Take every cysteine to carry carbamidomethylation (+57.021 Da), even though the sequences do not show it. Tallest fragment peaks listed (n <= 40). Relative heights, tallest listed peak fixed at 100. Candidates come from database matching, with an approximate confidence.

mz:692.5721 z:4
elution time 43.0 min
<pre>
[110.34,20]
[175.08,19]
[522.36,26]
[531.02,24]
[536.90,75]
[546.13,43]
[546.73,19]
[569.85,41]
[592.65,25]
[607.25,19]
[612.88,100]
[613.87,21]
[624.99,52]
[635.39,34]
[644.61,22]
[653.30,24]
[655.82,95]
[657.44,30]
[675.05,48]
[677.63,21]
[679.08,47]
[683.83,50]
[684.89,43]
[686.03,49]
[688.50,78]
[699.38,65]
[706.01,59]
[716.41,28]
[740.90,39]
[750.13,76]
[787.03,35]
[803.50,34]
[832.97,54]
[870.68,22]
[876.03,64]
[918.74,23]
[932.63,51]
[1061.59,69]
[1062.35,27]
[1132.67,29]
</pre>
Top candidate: AAEHDELRQAFETHAEESANQVER
Probability: 99%
Mods: none
Chemical formula: C114H175N37O44
Error: -0.0 ppm
Matched intensity: 60%
Backbone bonds with an ion: 11 of 23
Stretches of unproven order: H4-E6, L7-E12, A19-E23
Marked peaks: [(110.34, "Imm-H"), (175.08, "y1"), (546.13, "b14+++"), (569.85, "b15+++"), (612.88, "b16+++"), (653.30, "b6"), (655.82, "b17+++"), (686.03, "y12++"), (688.50, "parent-H2O++++"), (699.38, "b12++"), (706.01, "y18+++"), (716.41, "y6"), (750.13, "b13++"), (803.50, "y7"), (832.97, "y21+++"), (876.03, "y22+++"), (918.74, "b16++"), (932.63, "y8"), (1061.59, "y9"), (1132.67, "y10")]

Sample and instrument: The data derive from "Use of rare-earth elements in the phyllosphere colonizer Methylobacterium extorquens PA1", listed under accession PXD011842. Material from Methylorubrum extorquens PA1 was analysed. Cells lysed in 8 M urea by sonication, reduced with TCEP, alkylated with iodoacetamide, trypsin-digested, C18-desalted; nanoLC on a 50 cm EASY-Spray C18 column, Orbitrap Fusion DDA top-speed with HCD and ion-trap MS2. Recorded for this sample: strain: PA1; material: bacterial cells. The sample was digested using trypsin. Fragmentation by HCD; spectra measured on Orbitrap Fusion. The fragment scans are low resolution (about ±0.5 m/z).